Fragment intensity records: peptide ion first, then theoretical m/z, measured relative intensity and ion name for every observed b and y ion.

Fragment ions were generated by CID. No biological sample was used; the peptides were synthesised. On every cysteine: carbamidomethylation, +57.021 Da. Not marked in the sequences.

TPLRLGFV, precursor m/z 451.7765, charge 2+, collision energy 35
199.108 70 b2
265.155 180 y2
312.192 90 b3
319.703 40 b6^2
322.176 40 y3
352.726 20 y6^2
393.237 609 b7^2
401.253 999 y7^2
435.260 250 y4
468.293 170 b4
581.377 110 b5
591.361 180 y5
638.398 170 b6
704.445 370 y6
785.467 290 b7
801.498 60 y7

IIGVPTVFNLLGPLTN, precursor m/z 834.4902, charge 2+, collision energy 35
383.265 160 b4
444.245 150 y4
501.267 430 y5
581.366 70 b6
614.351 230 y6
680.434 320 b7
727.435 70 y7
941.545 100 b9
988.546 300 y9
1054.630 230 b10
1087.615 10 y10
1167.714 999 b11
1188.662 10 y11
1224.735 380 b12
1285.715 280 y12
1434.872 90 b14
1535.920 10 b15

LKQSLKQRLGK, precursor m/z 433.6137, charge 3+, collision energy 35
242.186 69 b2
301.193 103 y5^2
365.240 34 y6^2
413.761 103 b7^2
421.782 999 y7^2
457.277 34 b4
465.298 103 y8^2
473.319 413 y4
529.327 758 y9^2
548.353 69 b9^2
576.864 241 b10^2
601.378 276 y5
698.456 69 b6

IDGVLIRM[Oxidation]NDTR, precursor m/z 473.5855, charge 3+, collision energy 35
229.118 110 b2
276.167 130 y2
286.140 20 b3
385.208 60 b4
404.690 50 y6^2
457.760 20 b8^2
461.232 150 y7^2
498.292 20 b5
517.774 549 y8^2
567.308 40 y9^2
572.295 60 b10^2
595.819 999 y10^2
611.376 10 b6
653.333 509 y11^2